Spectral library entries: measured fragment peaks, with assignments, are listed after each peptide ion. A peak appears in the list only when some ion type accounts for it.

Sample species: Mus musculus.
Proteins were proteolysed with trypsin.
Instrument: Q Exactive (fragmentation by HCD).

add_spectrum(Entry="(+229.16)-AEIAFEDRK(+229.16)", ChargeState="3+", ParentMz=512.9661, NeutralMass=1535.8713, mz=[102.056, 112.087, 120.081, 230.170, 258.179, 266.692, 273.213, 301.208, 324.206, 376.276, 402.255, 430.251, 532.377, 543.334, 554.323, 614.371, 618.843, 630.377, 759.419, 761.439, 890.487, 906.489, 1005.503, 1006.513], intensity=[8, 4, 41, 100, 5, 40, 6, 10, 24, 29, 6, 43, 3, 27, 6, 35, 3, 6, 4, 6, 5, 3, 5, 5], label=["imm. E", "imm. R-NH3", "imm. F", "tag ion", "y2-NH3++", "y2++", "a1", "b1", "y3++", "y1", "a2", "b2", "y2", "b3", "y7++", "b4", "y8++", "y3-NH3", "y4-NH3", "b5", "b6", "y5-NH3", "b7", "b7 isotope"])
Probability: 0.99

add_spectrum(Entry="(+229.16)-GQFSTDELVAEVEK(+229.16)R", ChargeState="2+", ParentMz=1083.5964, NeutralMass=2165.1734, mz=[120.081, 175.119, 230.171, 259.197, 287.192, 387.256, 415.251, 515.352, 532.378, 534.325, 562.319, 621.357, 649.351, 750.402, 760.486, 865.428, 889.529, 960.570, 994.467, 996.536, 1059.639, 1074.587, 1075.089, 1107.553, 1172.723, 1206.616, 1277.658, 1283.753, 1301.767, 1406.698, 1416.789, 1604.858], intensity=[18, 21, 100, 8, 26, 21, 39, 8, 46, 21, 18, 6, 17, 6, 16, 48, 6, 12, 20, 6, 6, 9, 14, 14, 9, 13, 6, 4, 16, 6, 7, 5], label=["imm. F", "y1", "tag ion", "a1", "b1", "a2", "b2", "y2-NH3", "y2", "a3", "b3", "a4", "b4", "b5", "y4", "b6", "y5", "y6", "b7", "b14++", "y7", "precursor-H2O++", "precursor-NH3++", "b8", "y8", "b9", "b10", "y9-H2O", "y9", "b11", "y10", "y12"])
Probability: 0.99